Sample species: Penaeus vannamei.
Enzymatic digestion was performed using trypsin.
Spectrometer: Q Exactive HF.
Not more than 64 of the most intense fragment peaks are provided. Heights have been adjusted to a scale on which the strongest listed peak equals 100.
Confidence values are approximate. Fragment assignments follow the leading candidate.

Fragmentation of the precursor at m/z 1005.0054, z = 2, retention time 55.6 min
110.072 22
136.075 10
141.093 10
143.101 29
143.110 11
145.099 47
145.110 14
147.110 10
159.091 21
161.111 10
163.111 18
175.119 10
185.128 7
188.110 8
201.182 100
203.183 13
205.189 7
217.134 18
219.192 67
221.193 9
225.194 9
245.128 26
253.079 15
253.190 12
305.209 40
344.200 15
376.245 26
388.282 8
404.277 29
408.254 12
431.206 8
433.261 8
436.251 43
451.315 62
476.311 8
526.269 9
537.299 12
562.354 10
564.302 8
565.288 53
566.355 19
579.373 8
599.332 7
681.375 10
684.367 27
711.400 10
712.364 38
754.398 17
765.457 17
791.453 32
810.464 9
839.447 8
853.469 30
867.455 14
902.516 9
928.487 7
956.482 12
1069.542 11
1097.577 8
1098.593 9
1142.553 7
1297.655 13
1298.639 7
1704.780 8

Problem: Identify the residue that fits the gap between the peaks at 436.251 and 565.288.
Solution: A difference of 129.037 is observed; it matches glutamate (E), residue mass 129.043.

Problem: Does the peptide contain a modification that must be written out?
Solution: Yes. Modification entry: an iTRAQ 8-plex tag on the N-terminus and an iTRAQ 8-plex tag on K10.

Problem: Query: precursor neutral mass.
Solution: 2007.996 Da [(m/z − 1.00728) × 2].

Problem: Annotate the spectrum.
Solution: 451.315 is y1, 566.355 is y2, 681.375 is y3, 867.455 is y4, 1297.655 is y7, 436.251 is b1, 565.288 is b2, 712.364 is b3, 956.482 is b5, 1142.553 is b6, 408.254 is a1, 537.299 is a2, 684.367 is a3, 928.487 is a5, 431.206 is internal-PFW, 159.091 is Imm-W

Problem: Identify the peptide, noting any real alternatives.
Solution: {"[iTRAQ8plex]-MEFPFWWDDK[iTRAQ8plex]": "99%"}

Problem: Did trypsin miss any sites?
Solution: None present.

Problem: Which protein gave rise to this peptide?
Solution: Hemocyanin subunit L1 (A0A059TGC6), residues 222 to 231; the same sequence is also encoded elsewhere (other genes: 3).

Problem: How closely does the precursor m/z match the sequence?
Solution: The theoretical m/z is 1005.0080, which gives an error of -2.6 ppm.

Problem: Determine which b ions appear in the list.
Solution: b1, b2, b3, b5 and b6.